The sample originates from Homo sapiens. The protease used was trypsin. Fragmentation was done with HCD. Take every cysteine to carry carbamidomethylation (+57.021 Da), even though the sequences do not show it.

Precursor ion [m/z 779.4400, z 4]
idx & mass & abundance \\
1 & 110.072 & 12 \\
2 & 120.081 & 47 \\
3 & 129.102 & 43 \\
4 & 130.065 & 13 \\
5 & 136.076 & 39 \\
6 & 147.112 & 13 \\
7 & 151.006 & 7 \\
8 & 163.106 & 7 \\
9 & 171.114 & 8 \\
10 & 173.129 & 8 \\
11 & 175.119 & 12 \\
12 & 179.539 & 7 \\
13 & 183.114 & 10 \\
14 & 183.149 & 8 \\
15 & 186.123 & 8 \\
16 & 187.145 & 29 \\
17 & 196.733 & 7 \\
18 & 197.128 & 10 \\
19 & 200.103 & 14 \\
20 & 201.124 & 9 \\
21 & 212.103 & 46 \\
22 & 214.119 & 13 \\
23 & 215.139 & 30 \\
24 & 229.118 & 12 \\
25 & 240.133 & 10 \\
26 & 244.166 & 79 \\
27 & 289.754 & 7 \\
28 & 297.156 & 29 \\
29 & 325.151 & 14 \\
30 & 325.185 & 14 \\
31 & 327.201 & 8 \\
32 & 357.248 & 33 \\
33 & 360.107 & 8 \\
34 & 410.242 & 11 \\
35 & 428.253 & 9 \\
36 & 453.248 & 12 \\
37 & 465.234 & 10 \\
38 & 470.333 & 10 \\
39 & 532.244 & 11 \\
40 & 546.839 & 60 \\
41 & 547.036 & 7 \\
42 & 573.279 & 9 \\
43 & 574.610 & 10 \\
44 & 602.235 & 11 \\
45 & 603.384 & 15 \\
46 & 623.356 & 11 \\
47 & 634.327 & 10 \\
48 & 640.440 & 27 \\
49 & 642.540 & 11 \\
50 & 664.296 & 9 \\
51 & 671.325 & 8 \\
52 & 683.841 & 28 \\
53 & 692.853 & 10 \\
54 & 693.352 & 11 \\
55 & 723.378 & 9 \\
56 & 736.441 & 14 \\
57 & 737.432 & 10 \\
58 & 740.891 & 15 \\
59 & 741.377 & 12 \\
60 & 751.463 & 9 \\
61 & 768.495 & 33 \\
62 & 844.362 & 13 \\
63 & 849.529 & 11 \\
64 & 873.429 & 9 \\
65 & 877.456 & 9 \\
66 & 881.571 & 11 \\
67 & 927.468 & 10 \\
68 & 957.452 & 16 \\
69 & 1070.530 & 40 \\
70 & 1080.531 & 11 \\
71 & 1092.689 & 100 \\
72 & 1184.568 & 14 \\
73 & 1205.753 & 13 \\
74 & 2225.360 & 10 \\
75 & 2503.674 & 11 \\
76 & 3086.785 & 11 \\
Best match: N(deam)DEELNKLLGGVTIAQGGVLPNIQAVLLPK, probability 95%
Error: -0.9 ppm | Intensity explained: 64% | Cleavages seen: 17 of 29 | Order not shown by the fragments: N1-E3, E4-L5, N6-K7, V12-T13, I14-G17, G18-V19, P21-N22, A25-V26
Peak annotations: y1 (147.112); y2 (244.166); y3 (357.248); y4 (470.333); y6 (640.440); y7 (768.495); y8 (881.571); y10 (1092.689); y10++ (546.839); y11 (1205.753); y11++ (603.384); b3 (360.107); b5 (602.235); b7 (844.362); b8 (957.452); b9 (1070.530); b11 (1184.568); b13++ (692.853); b17++ (877.456); y1-H2O (129.102); y7-NH3 (751.463); b13-H2O++ (683.841); b14-NH3++ (740.891); int. LG (171.114); int. VT-CO (173.129); int. VT-H2O (183.114); int. TI-CO (187.145); int. TI-H2O (197.128); int. AQ (200.103); int. VT (201.124); int. PN (212.103); int. GGV (214.119); int. TI (215.139); int. LPN (325.185); int. LGGV (327.201); int. PNIQ (453.248); b13++ 13C (693.352)